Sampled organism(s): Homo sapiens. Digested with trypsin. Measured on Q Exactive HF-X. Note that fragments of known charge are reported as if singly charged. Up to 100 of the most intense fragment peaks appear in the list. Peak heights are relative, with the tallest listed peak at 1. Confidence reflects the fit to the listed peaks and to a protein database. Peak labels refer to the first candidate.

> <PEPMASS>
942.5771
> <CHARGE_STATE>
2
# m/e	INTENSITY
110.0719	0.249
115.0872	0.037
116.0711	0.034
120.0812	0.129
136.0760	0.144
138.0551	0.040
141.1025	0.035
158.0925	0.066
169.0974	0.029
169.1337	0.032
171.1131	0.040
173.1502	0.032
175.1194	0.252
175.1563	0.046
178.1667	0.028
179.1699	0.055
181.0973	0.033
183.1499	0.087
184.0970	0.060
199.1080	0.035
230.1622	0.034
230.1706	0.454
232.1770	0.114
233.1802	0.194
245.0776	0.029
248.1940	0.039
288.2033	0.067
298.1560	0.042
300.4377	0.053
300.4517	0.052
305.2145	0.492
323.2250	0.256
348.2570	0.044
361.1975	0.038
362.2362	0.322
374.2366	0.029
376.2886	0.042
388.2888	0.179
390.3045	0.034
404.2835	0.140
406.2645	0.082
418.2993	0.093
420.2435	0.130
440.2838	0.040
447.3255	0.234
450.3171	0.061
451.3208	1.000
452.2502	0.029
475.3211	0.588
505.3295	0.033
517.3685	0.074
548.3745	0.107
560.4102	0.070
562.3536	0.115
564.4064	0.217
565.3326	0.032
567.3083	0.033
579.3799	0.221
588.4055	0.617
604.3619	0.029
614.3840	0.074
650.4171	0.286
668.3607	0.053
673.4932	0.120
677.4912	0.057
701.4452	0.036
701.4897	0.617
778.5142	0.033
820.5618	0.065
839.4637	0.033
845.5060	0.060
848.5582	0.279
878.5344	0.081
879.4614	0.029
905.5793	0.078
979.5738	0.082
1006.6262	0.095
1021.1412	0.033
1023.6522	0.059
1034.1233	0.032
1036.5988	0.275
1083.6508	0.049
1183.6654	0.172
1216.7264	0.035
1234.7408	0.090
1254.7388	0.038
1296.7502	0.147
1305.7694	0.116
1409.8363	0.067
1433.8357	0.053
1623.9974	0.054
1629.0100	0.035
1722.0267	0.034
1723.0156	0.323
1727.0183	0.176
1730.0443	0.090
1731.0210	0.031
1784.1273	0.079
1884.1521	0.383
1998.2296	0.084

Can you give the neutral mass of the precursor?
Applying (m/z − 1.00728) × 2 yields 1883.140 Da.

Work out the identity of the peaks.
120.0812  immonium F
305.2145  whole tag
362.2362  b_1
447.3255  a_2
451.3208  y_1
475.3211  b_2
560.4102  a_3
562.3536  y_2-NH3
579.3799  y_2
588.4055  b_3
650.4171  y_3
673.4932  a_4
701.4897  b_4
820.5618  a_5
848.5582  b_5
878.5344  y_4
905.5793  b_6
979.5738  y_5
1006.6262  b_7
1036.5988  y_6
1183.6654  y_7
1216.7264  b_8-H2O
1234.7408  b_8
1296.7502  y_8
1305.7694  b_9
1409.8363  y_9
1433.8357  b_10
1884.1521  precursor

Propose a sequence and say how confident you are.
1. [TMTpro]-GILLFGTK[Succinyl]AQK[TMTpro]	0.90

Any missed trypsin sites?
No, none.

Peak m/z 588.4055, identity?
m/z 588.4055 represents b_3, namely the first 3 residues (GIL), charge 1+.

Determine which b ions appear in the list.
b1, b2, b3, b4, b5, b6, b7, b8, b9 and b10.